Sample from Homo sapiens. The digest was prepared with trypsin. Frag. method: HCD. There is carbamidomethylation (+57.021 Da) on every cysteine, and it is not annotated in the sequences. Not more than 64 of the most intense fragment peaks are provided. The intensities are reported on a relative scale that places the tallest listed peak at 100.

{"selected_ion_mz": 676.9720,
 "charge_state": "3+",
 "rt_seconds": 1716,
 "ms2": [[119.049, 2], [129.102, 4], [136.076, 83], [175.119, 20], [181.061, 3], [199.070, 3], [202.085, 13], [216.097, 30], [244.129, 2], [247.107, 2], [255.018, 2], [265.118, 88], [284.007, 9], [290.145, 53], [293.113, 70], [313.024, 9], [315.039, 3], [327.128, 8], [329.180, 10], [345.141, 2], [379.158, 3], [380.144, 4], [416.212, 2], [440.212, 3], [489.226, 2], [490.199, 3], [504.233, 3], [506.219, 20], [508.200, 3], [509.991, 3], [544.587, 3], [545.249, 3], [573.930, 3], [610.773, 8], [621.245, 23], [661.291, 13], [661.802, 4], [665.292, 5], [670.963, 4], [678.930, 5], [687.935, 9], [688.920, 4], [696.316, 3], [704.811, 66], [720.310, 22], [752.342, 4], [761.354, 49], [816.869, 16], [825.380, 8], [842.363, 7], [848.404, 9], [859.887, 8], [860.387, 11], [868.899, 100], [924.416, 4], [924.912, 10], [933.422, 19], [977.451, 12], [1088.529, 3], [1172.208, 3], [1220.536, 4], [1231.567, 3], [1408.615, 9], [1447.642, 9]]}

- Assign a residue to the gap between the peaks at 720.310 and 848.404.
  Here the gap is 128.094, a match for lysine (K) with its residue mass of 128.095.

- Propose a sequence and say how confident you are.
  YESQLSTNEEKVDTDDR [99%]

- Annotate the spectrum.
  - y15++, 868.899
- a2, 265.118
- imm(Y), 136.076
- b2, 293.113
- y12++, 704.811
- y2, 290.145
- y13++, 761.354
- internal SQ, 216.097
- y5, 621.245
- y6, 720.310
- y4, 506.219
- y1, 175.119
- y16++, 933.422
- y14-NH3++, 816.869
- y11++, 661.291
- y8, 977.451
- y15-NH3++, 860.387
- internal SQL, 329.180
- y16-NH3++, 924.912
- y7, 848.404
- y12, 1408.615
- internal ESQ-H2O, 327.128
- y10++, 610.773
- y14++, 825.380
- y15-H2O++, 859.887
- y16-H2O++, 924.416
- y13-H2O++, 752.342
- b3, 380.144
- parent-H2O+++, 670.963
- y10, 1220.536
- b12-NH3++, 696.316
- b4, 508.200
- y8++, 489.226
- internal SQLS, 416.212
- internal ESQ, 345.141

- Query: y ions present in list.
  y1, y2, y4, y5, y6, y7, y8, y10, y11, y12, y13, y14, y15 and y16.

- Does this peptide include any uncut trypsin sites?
  Missed cleavages: 1; C-terminal to K11.

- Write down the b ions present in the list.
  b2, b3 and b4.

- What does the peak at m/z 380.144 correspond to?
  Identity of m/z 380.144: b3 - the first 3 residues (YES), charge 1+.